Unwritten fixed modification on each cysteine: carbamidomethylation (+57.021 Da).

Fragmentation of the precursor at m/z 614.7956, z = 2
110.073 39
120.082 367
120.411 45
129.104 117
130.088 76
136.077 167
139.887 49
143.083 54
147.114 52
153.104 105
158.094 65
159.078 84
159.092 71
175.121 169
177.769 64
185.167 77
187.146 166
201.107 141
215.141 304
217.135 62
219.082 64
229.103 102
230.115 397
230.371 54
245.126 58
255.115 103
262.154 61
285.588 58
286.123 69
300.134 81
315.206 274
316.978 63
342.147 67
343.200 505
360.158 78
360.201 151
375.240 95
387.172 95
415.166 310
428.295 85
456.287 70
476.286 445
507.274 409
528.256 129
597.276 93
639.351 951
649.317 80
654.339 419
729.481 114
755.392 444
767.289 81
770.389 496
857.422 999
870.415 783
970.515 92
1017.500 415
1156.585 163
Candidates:
1. (ac)-TDISMYTLSR: 0.90
Calculated monoisotopic mass: 1227.5805 Da
Protein: Voltage-dependent calcium channel gamma-8 subunit (CACNG8, Q8WXS5)
Peak labels:
| m/z | ion |
|---|---|
| 857.42 | y7 |
| 639.35 | y5 |
| 770.39 | y6 |
| 476.29 | y4 |
| 175.12 | y1 |
| 136.08 | imm(Y) |
| 375.24 | y3 |
| 970.52 | y8 |
| 158.09 | y1-NH3 |
| 262.15 | y2 |
| 245.13 | y2-NH3 |
Another precursor seems to contribute: NPFDTFFGQR (2+, m/z 614.79): y3 360.20, y4 507.27, y5 654.34, y6 755.39, y7 870.42

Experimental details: The analysed material came from Homo sapiens. Fragmented by HCD.